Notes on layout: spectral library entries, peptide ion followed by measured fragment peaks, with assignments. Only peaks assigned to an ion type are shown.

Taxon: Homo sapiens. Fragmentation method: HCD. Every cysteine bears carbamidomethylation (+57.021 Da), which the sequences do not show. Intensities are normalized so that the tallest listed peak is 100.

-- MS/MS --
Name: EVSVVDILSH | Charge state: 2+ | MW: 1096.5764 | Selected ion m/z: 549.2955
No.,mz,height,label
1,102.055,7,a1
2,110.072,12,immonium H
3,156.077,43,y1
4,159.113,29,int. VS-CO
5,187.108,18,int. VS
6,201.124,100,a2
7,211.108,14,b2-H2O
8,225.098,12,y2-H2O
9,229.118,23,b2
10,243.109,50,y2
11,298.140,20,b3-H2O
12,316.151,7,b3
13,356.193,25,y3
14,397.208,19,b4-H2O
15,401.203,11,int. SVVD
16,469.278,17,y4
17,496.278,8,b5-H2O
18,514.284,5,b5
19,584.303,36,y5
20,665.362,4,y6-H2O
21,683.372,52,y6
22,782.443,9,y7
23,869.472,36,y8
Certainty: 99%

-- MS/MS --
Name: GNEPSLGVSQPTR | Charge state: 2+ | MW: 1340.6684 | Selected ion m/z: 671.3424
No.,mz,height,label
1,155.045,14,b2-NH3
2,157.098,4,int. GV
3,172.072,41,b2
4,185.092,8,int. PS
5,201.124,4,int. SL
6,284.089,23,b3-NH3
7,301.115,17,b3
8,355.197,5,int. PSLG
9,373.222,44,y3
10,501.286,5,y4
11,512.284,7,y10-H2O++
12,521.291,100,y10++
13,588.311,57,y5
14,687.382,23,y6
15,744.403,88,y7
16,857.487,22,y8
17,944.525,33,y9
18,1041.577,94,y10
Certainty: 99%

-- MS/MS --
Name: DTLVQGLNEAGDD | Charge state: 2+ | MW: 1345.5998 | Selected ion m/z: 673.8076
No.,mz,height,label
1,134.045,28,y1
2,145.061,8,int. GD-CO
3,173.056,25,int. GD
4,189.088,8,a2
5,199.072,18,b2-H2O
6,217.082,22,b2
7,226.083,8,int. NE-H2O
8,228.135,10,int. VQ
9,231.062,10,y2-H2O
10,244.094,47,int. NE
11,249.072,35,y2
12,285.157,9,int. VQG
13,288.083,10,y3-H2O
14,306.094,13,y3
15,312.156,100,b3-H2O
16,315.130,19,int. NEA
17,330.167,60,b3
18,359.120,8,y4-H2O
19,377.131,19,y4
20,414.199,11,int. GLNE
21,429.235,22,b4
22,614.316,10,b6
23,620.218,11,y6
24,900.373,8,y9-H2O
25,918.380,8,y9
26,970.485,8,b9
Certainty: 99%

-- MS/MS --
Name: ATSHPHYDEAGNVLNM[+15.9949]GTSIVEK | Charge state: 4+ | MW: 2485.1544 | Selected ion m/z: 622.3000
No.,mz,height,label
1,110.072,9,immonium H
2,129.102,24,y1-H2O
3,130.086,7,y1-NH3
4,136.076,19,immonium Y
5,147.113,26,y1
6,228.134,9,int. LN
7,258.144,16,y2-H2O
8,262.086,9,int. NM[+15.9949]
9,276.156,17,y2
10,375.223,23,y3
11,397.185,15,b4
12,488.308,9,y4
13,575.340,29,y5
14,583.750,9,b11++
15,631.294,7,b6
16,640.768,81,b12++
17,690.303,56,b13++
18,715.400,7,y7-H2O
19,733.411,100,y7
20,746.851,8,b14++
21,880.448,27,y8
22,909.387,7,b8
23,976.480,17,y9-H2O
24,977.468,33,y9-NH3
25,994.488,74,y9
Certainty: 99%